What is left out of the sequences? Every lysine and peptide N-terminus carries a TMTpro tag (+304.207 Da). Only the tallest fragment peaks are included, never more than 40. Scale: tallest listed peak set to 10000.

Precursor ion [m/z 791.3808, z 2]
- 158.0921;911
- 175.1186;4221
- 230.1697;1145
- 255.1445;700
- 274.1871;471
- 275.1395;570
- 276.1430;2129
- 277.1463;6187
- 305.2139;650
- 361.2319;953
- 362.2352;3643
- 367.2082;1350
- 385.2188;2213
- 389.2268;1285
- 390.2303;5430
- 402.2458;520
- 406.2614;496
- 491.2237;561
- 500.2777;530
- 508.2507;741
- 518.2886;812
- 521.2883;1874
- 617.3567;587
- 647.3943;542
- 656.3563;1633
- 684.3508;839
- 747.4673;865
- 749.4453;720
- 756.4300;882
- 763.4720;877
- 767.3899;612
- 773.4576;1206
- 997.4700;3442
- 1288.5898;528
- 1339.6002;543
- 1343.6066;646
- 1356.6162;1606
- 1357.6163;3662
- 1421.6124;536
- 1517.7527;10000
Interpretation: TDYM[Oxidation]VGSYGP[Oxidation]R (uncertain)
Observed mass: 1580.747 Da
Annotated peaks:
* 175.1186 = y1
* 508.2507 = y4
* 406.2614 = b1
* 521.2883 = b2
* 684.3508 = b3
* 158.0921 = y1-17
* 491.2237 = y4-17
* 997.4700 = y9-64
* 767.3899 = b4-64
* 656.3563 = a3
* 305.2139 = tag ion

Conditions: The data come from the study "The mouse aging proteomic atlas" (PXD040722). Sample: Mus musculus. The sample: strain: C57BL/6J; genotype: wild type; mixed in run: ages 6, 15, 24 and 30 months. Peptides were produced with trypsin as the protease. Spectra were acquired on Orbitrap Fusion Lumos.